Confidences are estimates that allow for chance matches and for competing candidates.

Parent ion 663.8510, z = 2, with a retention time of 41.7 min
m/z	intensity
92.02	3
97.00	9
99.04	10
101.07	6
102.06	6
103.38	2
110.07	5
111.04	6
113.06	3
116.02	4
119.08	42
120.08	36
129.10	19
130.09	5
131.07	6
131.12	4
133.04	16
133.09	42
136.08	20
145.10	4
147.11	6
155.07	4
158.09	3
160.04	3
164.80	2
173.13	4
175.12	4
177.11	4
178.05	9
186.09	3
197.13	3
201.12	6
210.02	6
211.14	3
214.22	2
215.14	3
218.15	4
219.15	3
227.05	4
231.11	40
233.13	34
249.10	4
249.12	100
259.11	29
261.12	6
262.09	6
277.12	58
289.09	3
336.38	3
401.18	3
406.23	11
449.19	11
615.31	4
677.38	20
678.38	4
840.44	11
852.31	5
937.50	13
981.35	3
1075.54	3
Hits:
1. EFLPYGTITSAK, probability 0.99
Modifications: none
Theoretical neutral mass: 1325.6867 Da
Mass error: +0.5 ppm
Matched intensity: 57%
Bond coverage: 7 of 11
Residues whose order the peaks leave open: E1-F2, G6-I8, T9-S10
Assigned peaks: 102.06: a1, 120.08: F immonium, 129.10: y1-H2O, 130.09: y1-NH3, 136.08: Y immonium, 147.11: y1, 197.13: int(TI-H2O), 201.12: y2-NH3, 211.14: int(LP), 215.14: int(TI), 218.15: y2, 233.13: int(PY-CO), 249.12: a2, 259.11: b2-H2O, 261.12: int(PY), 277.12: b2, 406.23: y4, 677.38: y7, 840.44: y8, 937.50: y9

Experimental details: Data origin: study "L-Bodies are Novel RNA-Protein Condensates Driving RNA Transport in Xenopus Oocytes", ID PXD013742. The biological source of the sample is Xenopus laevis. Sample details: material: oocyte lysate, cross-linked, size-exclusion void-volume fractions; time: stage II oocyte; treatment: control IgG immunoprecipitation. Proteins were subjected to digestion with trypsin. Instrument = Q Exactive.